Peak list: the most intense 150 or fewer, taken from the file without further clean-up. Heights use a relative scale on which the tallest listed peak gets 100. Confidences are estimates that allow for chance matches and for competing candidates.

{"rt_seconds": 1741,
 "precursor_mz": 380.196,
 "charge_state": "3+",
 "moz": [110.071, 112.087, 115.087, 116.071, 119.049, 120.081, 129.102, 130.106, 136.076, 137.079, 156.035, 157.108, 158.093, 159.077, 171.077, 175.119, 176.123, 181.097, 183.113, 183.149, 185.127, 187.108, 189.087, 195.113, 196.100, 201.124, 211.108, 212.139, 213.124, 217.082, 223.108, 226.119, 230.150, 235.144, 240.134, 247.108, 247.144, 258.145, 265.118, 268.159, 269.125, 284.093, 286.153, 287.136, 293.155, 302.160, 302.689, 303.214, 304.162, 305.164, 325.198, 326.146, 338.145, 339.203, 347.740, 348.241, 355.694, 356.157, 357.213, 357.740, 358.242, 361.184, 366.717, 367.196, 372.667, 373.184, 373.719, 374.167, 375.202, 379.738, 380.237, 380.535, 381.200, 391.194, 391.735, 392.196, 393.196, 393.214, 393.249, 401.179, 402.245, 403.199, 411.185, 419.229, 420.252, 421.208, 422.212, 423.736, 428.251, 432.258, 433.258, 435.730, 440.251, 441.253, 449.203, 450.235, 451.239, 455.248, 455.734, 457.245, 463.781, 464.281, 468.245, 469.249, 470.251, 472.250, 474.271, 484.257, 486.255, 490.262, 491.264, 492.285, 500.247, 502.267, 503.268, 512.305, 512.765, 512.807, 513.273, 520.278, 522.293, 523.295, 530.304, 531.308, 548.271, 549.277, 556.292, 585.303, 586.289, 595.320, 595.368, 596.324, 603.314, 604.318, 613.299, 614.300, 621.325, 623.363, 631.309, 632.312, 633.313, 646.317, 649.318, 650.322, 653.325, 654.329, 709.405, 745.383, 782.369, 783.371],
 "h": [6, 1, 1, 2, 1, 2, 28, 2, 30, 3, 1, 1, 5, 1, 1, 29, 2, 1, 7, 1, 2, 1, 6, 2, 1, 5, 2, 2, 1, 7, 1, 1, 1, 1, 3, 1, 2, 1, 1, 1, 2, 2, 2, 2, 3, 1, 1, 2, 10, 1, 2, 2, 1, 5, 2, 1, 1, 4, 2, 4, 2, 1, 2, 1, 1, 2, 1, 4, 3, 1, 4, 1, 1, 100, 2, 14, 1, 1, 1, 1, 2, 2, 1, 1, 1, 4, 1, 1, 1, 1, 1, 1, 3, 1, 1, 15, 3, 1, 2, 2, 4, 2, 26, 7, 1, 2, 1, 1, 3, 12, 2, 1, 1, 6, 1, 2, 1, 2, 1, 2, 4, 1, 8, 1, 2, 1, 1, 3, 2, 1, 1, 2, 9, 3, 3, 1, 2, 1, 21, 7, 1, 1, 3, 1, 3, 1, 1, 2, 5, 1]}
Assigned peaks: 175.12 y1 +R, 304.16 y2 +E, 391.19 y3 +S, 196.10 y3^2+, 490.26 y4 +V, 653.33 y5 +Y, 782.37 y6 +E, 455.73 y7^2+ +K, 357.21 b3 +EVK, 486.26 b4 +E, 649.32 b5 +Y, 157.11 y1-H2O, 158.09 y1-NH3, 286.15 y2-H2O, 287.14 y2-NH3, 373.18 y3-H2O, 374.17 y3-NH3, 472.25 y4-H2O, 211.11 b2-H2O, 339.20 b3-H2O, 468.25 b4-H2O, 631.31 b5-H2O, 201.12 a2, 621.33 a5, 187.11 internal VS, 189.09 internal SE-CO, 217.08 internal SE, 230.15 internal KE-CO, 240.13 internal KE-H2O, 258.15 internal KE, 403.20 internal KEY-H2O, 421.21 internal KEY, 520.28 internal VKEY, 112.09 immonium R-NH3, 136.08 immonium Y, 137.08 immonium Y isotope, 176.12 y1 isotope, 305.16 y2 isotope, 392.20 y3 isotope, 393.20 y3 2nd isotope, 422.21 internal KEY isotope, 469.25 b4-H2O isotope, 470.25 b4-H2O 2nd isotope, 491.26 y4 isotope, 632.31 b5-H2O isotope, 633.31 b5-H2O 2nd isotope, 650.32 b5 isotope, 654.33 y5 isotope, 783.37 y6 isotope
Suggested sequence: EVKEYVSER (confidence 99%)
PTMs: none; Elemental formula: C49H79N13O18; Theoretical neutral mass: 1137.5666 Da; From protein: Cytochrome P450 2E1 (CYP2E1, P05181); Location: 241-249; Species: Homo sapiens; Neutral mass: 1137.566 Da

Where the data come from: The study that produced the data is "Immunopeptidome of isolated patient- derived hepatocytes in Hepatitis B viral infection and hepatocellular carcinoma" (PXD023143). The origin of the sample is Homo sapiens. Sample conditions: extract: HLA-I bound peptides (immunoprecipitation). A protease was not used on the sample before the peptides were measured. Measured on Orbitrap Fusion Lumos (HCD).